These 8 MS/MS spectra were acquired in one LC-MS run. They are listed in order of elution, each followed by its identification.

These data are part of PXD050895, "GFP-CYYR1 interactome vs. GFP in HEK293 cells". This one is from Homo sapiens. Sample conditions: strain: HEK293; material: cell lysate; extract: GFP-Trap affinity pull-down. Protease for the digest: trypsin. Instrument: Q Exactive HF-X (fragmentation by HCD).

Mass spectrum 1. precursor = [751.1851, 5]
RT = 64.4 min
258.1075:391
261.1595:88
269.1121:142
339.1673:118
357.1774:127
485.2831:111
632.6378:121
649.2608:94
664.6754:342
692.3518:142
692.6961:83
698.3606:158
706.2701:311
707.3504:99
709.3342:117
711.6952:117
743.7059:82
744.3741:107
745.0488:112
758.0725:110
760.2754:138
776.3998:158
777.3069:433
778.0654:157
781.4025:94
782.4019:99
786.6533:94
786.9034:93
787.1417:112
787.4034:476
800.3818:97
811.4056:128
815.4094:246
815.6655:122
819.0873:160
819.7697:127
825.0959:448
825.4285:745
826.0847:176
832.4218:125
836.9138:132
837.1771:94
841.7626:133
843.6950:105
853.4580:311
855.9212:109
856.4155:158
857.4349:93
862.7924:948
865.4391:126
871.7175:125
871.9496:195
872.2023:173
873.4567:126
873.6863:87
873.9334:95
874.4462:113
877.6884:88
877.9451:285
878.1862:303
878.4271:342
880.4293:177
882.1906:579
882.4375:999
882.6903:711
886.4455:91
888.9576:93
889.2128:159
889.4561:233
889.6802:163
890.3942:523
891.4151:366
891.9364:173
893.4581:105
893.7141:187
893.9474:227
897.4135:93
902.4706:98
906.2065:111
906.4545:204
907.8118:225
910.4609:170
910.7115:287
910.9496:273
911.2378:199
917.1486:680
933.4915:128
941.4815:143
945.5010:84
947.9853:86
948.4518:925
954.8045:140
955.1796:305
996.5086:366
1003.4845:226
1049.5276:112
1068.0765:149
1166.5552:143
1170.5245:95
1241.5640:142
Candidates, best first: {"LLGSDRVVVLESRPTENPTAHSNLYILAGHENSY": 0.90}
Share of listed intensity explained: 25%
Cleavages seen: 11 of 33
Fragment annotation: y2 (269.11) | y5 (649.26) | y6 (706.27) | b21^3 (758.07) | y7-17 (760.28) | y7 (777.31) | y14-18^2 (800.38) | b23^3 (825.10) | b23^3 isotope (825.43) | b24^3 (862.79) | y8 (890.39) | b25^3 (917.15) | b17^2 (933.49) | y9 (1003.48) | b20^2 (1068.08) | y10 (1166.56)
Looks chimeric with: EQVPSLGSNVACGLAYTDYHK/3 at m/z 751.36, with b2 (258.11) | b3 (357.18) | y7 (897.41) | y10 (1170.52) | y11 (1241.56)

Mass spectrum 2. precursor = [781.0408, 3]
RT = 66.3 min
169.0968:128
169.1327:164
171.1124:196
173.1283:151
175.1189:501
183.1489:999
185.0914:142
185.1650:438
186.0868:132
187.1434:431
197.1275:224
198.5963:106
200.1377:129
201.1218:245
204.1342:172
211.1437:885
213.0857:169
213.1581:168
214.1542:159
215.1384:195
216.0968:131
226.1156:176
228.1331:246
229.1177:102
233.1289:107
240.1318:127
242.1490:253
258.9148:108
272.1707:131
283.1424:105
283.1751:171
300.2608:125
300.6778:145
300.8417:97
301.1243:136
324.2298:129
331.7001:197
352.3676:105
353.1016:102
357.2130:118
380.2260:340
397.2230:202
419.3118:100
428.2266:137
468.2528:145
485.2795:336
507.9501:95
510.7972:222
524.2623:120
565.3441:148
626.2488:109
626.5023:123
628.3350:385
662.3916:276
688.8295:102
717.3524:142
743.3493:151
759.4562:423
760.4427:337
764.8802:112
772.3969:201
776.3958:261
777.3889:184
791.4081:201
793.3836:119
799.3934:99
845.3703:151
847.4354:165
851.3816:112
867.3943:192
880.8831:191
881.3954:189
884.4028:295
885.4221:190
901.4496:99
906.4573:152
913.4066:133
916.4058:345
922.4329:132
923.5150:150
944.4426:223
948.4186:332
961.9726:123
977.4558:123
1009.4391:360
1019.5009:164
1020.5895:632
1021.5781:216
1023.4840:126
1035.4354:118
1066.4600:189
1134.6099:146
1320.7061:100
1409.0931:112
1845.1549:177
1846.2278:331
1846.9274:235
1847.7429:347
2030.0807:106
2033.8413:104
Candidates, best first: {"IPIWAAANYANAHPWQQM[Oxidation]DK": 0.90}
Share of listed intensity explained: 20%
Cleavages seen: 8 of 19
Fragment annotation: a2 (183.15) | b2 (211.14) | b3 (324.23) | b13-17^2 (688.83) | y19^3 (743.35) | y14^2 (845.37) | y6 (851.38) | y15^2 (880.88) | y16-64^2 (884.40) | y16^2 (916.41) | y7 (948.42) | y17^2 (1009.44)

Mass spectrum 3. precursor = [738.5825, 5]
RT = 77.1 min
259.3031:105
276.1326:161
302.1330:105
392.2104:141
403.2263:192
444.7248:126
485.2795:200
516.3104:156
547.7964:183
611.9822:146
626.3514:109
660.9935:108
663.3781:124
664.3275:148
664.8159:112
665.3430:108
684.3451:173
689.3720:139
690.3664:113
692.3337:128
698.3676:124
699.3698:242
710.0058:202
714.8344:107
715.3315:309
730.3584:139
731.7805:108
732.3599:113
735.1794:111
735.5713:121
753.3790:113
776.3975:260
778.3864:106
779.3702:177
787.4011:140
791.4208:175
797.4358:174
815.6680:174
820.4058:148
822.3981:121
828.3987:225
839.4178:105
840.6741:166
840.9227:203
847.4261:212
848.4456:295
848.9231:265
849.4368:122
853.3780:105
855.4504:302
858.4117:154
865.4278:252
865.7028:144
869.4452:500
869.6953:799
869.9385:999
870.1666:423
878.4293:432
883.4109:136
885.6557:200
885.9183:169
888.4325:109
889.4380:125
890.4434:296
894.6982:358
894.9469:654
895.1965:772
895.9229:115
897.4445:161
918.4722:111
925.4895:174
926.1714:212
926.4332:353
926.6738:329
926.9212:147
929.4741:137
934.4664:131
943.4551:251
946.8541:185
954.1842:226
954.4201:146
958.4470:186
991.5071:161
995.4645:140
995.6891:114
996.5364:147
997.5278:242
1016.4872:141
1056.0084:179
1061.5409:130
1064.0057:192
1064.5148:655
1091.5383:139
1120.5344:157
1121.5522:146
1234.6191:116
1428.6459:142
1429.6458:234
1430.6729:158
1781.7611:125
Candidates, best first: {"LTDTLGRLSHILEMDHFALVVHEQIQYHSTGK": 0.90}
Share of listed intensity explained: 12%
Cleavages seen: 11 of 31
Fragment annotation: y4 (392.21) | b11^3 (403.23) | b10^2 (547.80) | y11^2 (664.33) | y17^3 (665.34) | b18^3 (684.35) | y6 (692.33) | precursor-17^5 (735.18) | y7 (820.41) | b15^2 (848.45) | y15^2 (855.45) | y17^2 (997.53) | y9 (1061.54) | y19^2 (1120.53)

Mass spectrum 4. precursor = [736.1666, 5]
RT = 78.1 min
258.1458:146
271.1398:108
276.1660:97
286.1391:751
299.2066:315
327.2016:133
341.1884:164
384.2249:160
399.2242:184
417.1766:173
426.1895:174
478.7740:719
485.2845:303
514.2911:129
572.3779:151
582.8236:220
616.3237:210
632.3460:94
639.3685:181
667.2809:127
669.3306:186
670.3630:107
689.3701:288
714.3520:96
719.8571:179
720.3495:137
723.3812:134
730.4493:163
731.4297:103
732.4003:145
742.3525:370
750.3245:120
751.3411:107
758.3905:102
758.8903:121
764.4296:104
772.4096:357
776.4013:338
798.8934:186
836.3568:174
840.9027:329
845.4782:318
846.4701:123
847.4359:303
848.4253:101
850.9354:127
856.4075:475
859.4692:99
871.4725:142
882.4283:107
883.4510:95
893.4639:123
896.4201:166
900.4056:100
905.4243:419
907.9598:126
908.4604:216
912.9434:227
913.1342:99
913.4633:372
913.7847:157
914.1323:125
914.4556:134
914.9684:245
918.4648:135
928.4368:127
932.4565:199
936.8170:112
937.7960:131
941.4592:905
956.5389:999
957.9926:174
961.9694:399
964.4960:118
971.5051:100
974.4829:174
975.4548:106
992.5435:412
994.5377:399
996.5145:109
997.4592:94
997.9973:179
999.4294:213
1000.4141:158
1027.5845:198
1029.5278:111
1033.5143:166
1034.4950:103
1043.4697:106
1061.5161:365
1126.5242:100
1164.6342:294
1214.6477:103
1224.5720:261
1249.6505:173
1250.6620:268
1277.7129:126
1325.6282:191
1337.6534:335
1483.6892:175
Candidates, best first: {"AAHSEGNTTAGLDMREGTIGDMAILGITESFQVKR": 0.90}
Share of listed intensity explained: 10%
Cleavages seen: 9 of 34
Fragment annotation: b9-18^2 (426.19) | y10^2 (582.82) | y11^2 (639.37) | b7 (667.28) | y13^2 (731.43) | b8-18 (750.32) | y6 (764.43) | b18^2 (900.41) | y25^3 (913.13) | y26^3 (936.82) | y8 (994.54) | y10 (1164.63) | y11 (1277.71)
Looks chimeric with: KEDLVFIFWAPESAPLKSK/3 at m/z 735.74, with b2 (258.15) | y5 (572.38) | y7 (730.45) | b7 (845.48) | y9 (956.54) | b8 (992.54) | y10 (1027.58)

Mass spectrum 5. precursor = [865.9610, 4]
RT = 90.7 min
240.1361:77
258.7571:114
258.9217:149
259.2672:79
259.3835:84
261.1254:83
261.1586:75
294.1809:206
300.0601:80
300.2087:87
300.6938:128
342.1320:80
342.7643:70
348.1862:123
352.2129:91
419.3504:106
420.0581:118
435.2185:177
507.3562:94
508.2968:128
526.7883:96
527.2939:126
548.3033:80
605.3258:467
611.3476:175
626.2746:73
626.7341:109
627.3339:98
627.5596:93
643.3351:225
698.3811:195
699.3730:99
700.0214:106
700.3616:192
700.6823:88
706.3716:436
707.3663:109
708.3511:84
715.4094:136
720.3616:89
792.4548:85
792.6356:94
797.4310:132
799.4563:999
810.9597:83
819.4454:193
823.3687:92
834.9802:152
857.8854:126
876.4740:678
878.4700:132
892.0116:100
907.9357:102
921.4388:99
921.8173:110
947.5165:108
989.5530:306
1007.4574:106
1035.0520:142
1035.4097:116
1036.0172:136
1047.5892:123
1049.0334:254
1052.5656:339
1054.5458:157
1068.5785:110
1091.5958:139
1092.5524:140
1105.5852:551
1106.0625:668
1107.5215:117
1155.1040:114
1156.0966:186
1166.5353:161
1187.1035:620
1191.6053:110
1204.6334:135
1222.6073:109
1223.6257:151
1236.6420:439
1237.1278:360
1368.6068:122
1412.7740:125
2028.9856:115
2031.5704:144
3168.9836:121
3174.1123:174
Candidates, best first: {"M[Oxidation]LGNLLRPPYERPELPTCLYVIGLTGISGSGK": 0.90}
Share of listed intensity explained: 30%
Cleavages seen: 12 of 31
Fragment annotation: b2 (261.13) | y4 (348.19) | y5 (435.22) | y6 (548.30) | y7 (605.33) | y8 (706.37) | b7-17 (797.43) | y9 (819.45) | y10 (876.47) | y11 (989.55) | b18^2 (1049.03) | b19^2 (1105.59) | b20^2 (1187.10) | b21^2 (1236.64)

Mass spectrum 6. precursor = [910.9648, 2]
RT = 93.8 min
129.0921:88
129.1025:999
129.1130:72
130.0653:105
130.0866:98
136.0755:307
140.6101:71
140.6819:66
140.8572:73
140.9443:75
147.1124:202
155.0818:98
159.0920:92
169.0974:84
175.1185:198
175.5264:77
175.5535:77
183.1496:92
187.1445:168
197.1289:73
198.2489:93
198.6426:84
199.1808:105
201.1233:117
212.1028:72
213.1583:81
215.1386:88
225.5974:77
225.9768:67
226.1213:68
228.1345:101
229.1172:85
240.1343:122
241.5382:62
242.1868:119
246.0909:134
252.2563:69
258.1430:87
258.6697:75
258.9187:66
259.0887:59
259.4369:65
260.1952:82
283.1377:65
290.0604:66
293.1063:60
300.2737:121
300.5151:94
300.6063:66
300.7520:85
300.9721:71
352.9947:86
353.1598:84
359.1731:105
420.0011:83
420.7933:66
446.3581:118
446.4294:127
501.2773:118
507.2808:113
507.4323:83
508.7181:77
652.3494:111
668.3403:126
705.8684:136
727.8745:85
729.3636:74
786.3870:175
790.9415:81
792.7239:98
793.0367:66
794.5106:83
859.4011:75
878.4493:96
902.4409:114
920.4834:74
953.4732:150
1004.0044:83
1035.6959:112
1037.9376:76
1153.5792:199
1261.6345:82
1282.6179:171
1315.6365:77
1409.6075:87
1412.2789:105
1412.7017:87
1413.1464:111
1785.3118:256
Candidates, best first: {"[Gln->pyro-Glu]-QWLKESISDVGFGMLK": 0.90}
Share of listed intensity explained: 27%
Cleavages seen: 7 of 15
Fragment annotation: y1-18 (129.10) | y1-17 (130.09) | y1 (147.11) | imm(W) (159.09) | y2-18 (242.19) | y2 (260.20) | y6 (652.35) | b5 (668.34) | y13^2 (705.87) | precursor-17^2 (902.44) | y9 (953.47) | y11 (1153.58) | y12 (1282.62) | b13-18 (1412.70)

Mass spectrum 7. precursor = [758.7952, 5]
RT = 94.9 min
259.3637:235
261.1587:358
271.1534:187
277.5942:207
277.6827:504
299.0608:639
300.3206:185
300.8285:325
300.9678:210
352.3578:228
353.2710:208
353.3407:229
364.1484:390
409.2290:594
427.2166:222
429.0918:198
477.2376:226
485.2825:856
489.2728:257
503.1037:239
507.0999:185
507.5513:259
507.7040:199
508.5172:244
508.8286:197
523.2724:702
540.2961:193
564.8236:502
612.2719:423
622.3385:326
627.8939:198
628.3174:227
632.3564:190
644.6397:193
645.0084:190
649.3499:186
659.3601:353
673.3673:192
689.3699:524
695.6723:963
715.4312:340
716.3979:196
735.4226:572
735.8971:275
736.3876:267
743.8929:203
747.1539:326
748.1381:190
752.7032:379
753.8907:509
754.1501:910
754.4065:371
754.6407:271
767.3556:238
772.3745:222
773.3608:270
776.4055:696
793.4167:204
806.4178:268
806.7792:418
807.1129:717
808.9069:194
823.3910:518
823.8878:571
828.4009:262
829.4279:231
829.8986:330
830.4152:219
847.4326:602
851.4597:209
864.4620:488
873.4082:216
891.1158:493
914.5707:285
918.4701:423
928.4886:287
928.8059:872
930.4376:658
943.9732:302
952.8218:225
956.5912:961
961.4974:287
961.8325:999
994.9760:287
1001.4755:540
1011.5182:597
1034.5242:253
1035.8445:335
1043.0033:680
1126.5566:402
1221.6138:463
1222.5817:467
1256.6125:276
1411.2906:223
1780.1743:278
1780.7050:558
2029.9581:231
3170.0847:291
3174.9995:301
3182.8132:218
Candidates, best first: {"SEFILDPPKPKPPAWFNGILTWEDFELVNPHR": 0.90}
Share of listed intensity explained: 14%
Cleavages seen: 10 of 31
Fragment annotation: b3 (364.15) | y3 (409.23) | b4 (477.24) | y4 (523.27) | y5 (622.34) | y6 (735.42) | y13^2 (828.40) | y7-17 (847.43) | y7 (864.46) | y8 (1011.52) | y9 (1126.56)

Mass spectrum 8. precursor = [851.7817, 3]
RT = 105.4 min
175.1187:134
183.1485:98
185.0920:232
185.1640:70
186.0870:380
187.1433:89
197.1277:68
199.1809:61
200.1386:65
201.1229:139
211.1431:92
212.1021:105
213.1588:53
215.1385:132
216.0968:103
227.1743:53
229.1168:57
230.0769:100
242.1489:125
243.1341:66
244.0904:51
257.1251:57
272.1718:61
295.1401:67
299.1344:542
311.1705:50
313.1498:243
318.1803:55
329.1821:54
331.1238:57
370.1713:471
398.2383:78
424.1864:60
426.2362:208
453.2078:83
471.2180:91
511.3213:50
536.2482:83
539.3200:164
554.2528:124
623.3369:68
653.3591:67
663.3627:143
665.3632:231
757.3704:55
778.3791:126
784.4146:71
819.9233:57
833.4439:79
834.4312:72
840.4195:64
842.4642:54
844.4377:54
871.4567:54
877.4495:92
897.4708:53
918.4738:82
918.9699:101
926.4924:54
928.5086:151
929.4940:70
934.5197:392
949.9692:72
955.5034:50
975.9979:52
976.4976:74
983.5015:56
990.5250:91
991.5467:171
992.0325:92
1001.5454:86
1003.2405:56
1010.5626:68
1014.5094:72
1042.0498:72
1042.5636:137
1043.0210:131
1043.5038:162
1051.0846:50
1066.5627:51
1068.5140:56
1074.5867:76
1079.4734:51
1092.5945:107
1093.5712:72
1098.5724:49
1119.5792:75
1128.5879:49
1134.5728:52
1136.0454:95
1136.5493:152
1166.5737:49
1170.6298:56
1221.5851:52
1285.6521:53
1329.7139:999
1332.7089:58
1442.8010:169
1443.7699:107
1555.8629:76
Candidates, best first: {"[Acetyl]-AANATTNPSQLLPLELVDKCIGSR": 0.99}
Share of listed intensity explained: 60%
Cleavages seen: 16 of 23
Fragment annotation: y1 (175.12) | int. LP-28 (183.15) | b2 (185.09) | int. LV-28 (185.16) | int. AN (186.09) | int. LL-28 (199.18) | int. LP (211.14) | int. NP (212.10) | int. LV (213.16) | int. LE-28 (215.14) | int. TN (216.10) | int. LL (227.17) | int. QL (242.15) | int. LE (243.13) | int. ANA (257.13) | int. TNP-18 (295.14) | b3 (299.13) | int. SQL-18 (311.17) | int. TNP (313.15) | int. SQL (329.18) | b4 (370.17) | int. PSQL (426.24) | b5-18 (453.21) | b5 (471.22) | int. PSQLL (539.32) | b6-18 (554.25) | y6 (663.36) | y12^2 (665.36) | y7 (778.38) | y15^2 (842.46) | y8 (877.45) | y17^2 (934.52) | y9 (990.53) | y18^2 (991.55) | y19^2 (1042.05) | y20^2 (1092.59) | y10 (1119.58) | y12 (1329.71) | y13 (1442.80) | y14 (1555.86)